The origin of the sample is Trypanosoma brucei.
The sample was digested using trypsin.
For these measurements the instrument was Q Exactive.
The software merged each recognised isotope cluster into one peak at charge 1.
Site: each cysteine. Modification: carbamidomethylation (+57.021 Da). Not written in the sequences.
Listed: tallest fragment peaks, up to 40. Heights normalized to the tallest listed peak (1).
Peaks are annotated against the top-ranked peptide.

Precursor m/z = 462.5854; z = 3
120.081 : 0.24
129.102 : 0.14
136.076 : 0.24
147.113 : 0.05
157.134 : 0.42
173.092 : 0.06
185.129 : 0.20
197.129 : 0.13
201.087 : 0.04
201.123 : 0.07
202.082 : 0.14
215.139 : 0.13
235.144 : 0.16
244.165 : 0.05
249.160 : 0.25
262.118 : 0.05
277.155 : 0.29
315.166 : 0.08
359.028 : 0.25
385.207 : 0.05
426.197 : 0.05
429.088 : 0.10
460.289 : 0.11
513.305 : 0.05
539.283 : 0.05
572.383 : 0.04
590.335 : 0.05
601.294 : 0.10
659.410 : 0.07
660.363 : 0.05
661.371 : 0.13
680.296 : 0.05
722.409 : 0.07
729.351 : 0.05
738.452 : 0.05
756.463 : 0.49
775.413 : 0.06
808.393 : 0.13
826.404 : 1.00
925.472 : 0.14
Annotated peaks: 147.113 y1 +K; 601.294 y5; 729.351 y6 +Q; 826.404 y7 +P; 925.472 y8 +V; 185.129 b2 +AL; 129.102 y1-H2O; 808.393 y7-H2O; 157.134 a2; 680.296 internal-PQSHTE; 136.076 imm. Y
Match: ALLYVPQSHTEK
Certainty: 99%
Modifications: none
Theoretical neutral mass: 1384.7351 Da
Explained intensity: 43%
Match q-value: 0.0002
From protein: Heat shock protein, mitochondrial, putative (Tb11.02.0250, Q386P5)
Protein positions: 380-391
Protein's organism: Trypanosoma brucei
Residues the ladder does not order: A1-L2, L3-Y4, S8-E11